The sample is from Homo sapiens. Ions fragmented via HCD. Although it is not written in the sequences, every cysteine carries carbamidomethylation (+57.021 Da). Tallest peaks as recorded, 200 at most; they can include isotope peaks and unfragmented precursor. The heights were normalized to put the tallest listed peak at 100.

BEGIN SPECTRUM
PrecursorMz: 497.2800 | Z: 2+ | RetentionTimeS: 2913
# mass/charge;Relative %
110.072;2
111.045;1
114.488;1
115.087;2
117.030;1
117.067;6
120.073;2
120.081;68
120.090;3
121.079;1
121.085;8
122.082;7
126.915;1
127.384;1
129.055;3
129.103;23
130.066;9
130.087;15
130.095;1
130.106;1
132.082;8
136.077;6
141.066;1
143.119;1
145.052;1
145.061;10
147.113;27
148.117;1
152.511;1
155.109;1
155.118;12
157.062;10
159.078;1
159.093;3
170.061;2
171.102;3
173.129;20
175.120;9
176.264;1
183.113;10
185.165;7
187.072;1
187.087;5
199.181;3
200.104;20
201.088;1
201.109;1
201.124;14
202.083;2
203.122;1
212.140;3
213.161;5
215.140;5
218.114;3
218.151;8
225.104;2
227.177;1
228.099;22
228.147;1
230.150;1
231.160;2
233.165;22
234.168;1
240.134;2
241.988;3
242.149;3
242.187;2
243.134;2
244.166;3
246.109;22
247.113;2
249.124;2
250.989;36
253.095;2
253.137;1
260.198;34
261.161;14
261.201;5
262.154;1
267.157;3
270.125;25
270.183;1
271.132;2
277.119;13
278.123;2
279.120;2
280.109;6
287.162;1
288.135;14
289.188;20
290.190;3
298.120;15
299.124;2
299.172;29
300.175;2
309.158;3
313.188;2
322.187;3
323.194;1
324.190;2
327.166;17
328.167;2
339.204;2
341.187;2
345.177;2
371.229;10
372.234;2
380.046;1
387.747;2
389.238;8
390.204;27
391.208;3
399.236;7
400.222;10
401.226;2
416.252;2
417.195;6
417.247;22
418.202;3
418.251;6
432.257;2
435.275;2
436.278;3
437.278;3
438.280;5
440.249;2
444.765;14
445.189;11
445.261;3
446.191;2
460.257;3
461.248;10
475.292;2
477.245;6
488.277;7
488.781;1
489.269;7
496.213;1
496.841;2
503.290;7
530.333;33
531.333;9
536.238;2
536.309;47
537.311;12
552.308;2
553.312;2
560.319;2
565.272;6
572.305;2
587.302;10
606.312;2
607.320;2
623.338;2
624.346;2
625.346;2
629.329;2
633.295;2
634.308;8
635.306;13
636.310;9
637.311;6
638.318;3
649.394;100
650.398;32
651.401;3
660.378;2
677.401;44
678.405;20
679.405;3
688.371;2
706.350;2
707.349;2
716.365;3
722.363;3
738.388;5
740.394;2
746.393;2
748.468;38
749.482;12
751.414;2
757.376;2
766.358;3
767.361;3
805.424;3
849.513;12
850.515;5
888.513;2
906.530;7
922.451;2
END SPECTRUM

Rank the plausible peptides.
SGTVLFEIK (90%)

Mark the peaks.
649.394 y5, 120.081 imm F, 536.309 y4, 748.468 y6, 260.198 y2, 650.398 y5 isotope, 147.113 y1, 390.204 int. LFE, 129.103 y1-H2O, 228.099 b3-H2O, 246.109 b3, 233.165 int. LF-CO, 173.129 int. TV-CO, 327.166 b4-H2O, 130.087 y1-NH3, 201.124 int. TV, 261.161 int. LF, 444.765 y8-H2O++, 277.119 int. FE, 537.311 y4 isotope, 849.513 y7, 371.229 y3-H2O, 145.061 b2, 183.113 int. TV-H2O, 389.238 y3, 121.085 imm F isotope, 185.165 int. VL-CO, 488.277 p-H2O++, 489.269 int. VLFE, 906.530 y8, 503.290 int. LFEI, 117.067 a2, 215.140 int. EI-CO, 261.201 y2 isotope, 850.515 y7 isotope, 213.161 int. VL, 651.401 y5 2nd isotope, 218.114 a3, 391.208 int. LFE isotope, 716.365 b7-H2O, 445.261 y8-NH3++, 345.177 b4, 416.252 y7-H2O++, 249.124 int. FE-CO, 328.167 b4-H2O isotope, 440.249 b5-H2O, 242.187 y2-H2O, 247.113 b3 isotope, 888.513 y8-H2O, 278.123 int. FE isotope, 243.134 int. EI, 372.234 y3-H2O isotope, 234.168 int. LF-CO isotope, 159.078 int. GT, 488.781 p-H2O++ isotope, 148.117 y1 isotope, 141.066 int. GT-H2O

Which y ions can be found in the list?
y1, y2, y3, y4, y5, y6, y7 and y8.

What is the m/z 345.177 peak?
That peak, m/z 345.177, is b4: the first 4 residues (SGTV), charge 1+.

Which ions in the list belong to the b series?
b2, b3 and b4.

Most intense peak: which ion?
For m/z 649.394, the assignment is y5: the last 5 residues (LFEIK), charge 1+.